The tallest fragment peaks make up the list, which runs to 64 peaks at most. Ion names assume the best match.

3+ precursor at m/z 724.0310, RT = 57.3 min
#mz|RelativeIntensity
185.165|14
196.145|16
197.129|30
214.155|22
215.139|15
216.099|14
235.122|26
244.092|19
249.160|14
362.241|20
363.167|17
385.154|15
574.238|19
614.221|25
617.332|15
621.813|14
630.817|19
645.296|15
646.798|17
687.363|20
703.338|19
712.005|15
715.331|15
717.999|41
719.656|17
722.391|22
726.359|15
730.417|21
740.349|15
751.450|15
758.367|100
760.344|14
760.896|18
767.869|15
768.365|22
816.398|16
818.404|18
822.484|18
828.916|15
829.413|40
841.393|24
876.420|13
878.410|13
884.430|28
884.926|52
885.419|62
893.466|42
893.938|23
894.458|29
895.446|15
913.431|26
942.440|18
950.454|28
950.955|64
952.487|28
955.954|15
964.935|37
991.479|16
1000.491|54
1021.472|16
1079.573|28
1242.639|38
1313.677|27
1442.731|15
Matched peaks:
950.955	y16++
885.419	y15-NH3++ isotope
1000.491	y17++
884.926	y15-NH3++
829.413	y14++
1242.639	y10+
1079.573	y9+
884.430	y15-H2O++
1313.677	y11+
362.241	y3+
942.440	y16-NH3++
822.484	y7+
363.167	internal AYQ
991.479	y17-H2O++
1442.731	y12+
751.450	y6+
621.813	y10++
Shortlist:
  GIVDQSQQ(+0.98)AYQEAFEISKK | 0.65
  GIVDQSQ(+0.98)QAYQEAFEISKK | 0.20
  GIVDQ(+0.98)SQQAYQEAFEISKK | 0.10
The doubt is over which residue is modified.
Taxon: Homo sapiens
Measured neutral mass: 2169.071 Da

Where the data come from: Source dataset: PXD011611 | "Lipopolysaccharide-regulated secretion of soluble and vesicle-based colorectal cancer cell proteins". The material is from Homo sapiens. The sample: health: colorectal cancer. The digestion used trypsin. Measured on Q Exactive (HCD).